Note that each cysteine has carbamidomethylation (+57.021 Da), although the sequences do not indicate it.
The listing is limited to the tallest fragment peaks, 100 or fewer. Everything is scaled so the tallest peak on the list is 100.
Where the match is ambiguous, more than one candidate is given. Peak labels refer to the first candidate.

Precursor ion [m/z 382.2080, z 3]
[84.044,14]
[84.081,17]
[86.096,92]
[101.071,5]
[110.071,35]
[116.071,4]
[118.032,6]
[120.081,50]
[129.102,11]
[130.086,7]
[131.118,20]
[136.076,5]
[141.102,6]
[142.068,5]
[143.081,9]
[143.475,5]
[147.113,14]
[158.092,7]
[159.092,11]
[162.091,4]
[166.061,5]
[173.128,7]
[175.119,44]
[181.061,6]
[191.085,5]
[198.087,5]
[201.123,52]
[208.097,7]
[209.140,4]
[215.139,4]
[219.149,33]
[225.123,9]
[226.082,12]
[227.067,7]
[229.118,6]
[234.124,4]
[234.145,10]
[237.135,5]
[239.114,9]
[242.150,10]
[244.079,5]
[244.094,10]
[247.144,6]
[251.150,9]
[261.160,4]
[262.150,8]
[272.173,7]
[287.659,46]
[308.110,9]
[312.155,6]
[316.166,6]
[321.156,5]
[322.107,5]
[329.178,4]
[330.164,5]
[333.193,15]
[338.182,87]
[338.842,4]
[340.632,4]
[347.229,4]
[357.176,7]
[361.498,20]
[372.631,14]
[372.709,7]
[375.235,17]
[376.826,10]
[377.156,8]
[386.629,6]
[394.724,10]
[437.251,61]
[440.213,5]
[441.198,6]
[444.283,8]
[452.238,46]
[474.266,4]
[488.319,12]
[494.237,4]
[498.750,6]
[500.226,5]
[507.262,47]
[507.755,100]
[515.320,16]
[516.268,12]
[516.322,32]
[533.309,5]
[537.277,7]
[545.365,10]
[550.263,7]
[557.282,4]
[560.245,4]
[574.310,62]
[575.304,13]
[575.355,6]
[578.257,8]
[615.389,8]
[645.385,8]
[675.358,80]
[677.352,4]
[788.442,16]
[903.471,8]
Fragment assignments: {"y1": 175.119, "y2": 338.182, "y3": 437.251, "y4": 574.310, "y4²⁺": 287.659, "y5": 675.358, "y6": 788.442, "y6²⁺": 394.724, "y7": 903.471, "y7²⁺": 452.238, "y8²⁺": 516.268, "b2": 242.150, "b3": 357.176, "y1-NH3": 158.092, "y2-NH3": 321.156, "y4-NH3": 557.282, "y8-H2O²⁺": 507.262, "y8-NH3²⁺": 507.755, "b2-NH3": 225.123, "int(DI-CO)": 201.123, "int(HV-CO)": 209.140, "int(IT)": 215.139, "int(DI)": 229.118, "int(HV)": 237.135, "int(TH)": 239.114, "int(QD)": 244.094, "int(DIT-H2O)": 312.155, "int(DIT)": 330.164, "Imm-Q-NH3": 84.044, "Imm-L/I": 86.096, "Imm-Q": 101.071, "Imm-H": 110.071, "Imm-Y": 136.076}
Shortlist:
* LQDITHVYR 99%
Modifications: none
Calculated monoisotopic mass: 1143.6037 Da
Precursor error: -1.3 ppm
Share of listed intensity explained: 60%
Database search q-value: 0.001
From protein: Condensin complex subunit 1 (dpy-28, Q9U2M1)
Residues: 377-385
Measured neutral mass: 1143.602 Da
Termini: one end was not made by the enzyme
Stretches of unproven order: none

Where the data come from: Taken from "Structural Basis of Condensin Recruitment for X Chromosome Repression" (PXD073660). Taxonomy: Caenorhabditis elegans. Sample conditions: treatment: BS3 cross-linking; dose: 0.5 mM BS3; extract: in-gel trypsin digest of cross-linked bands. The digestion used trypsin. What were the spectra measured on? Orbitrap Ascend.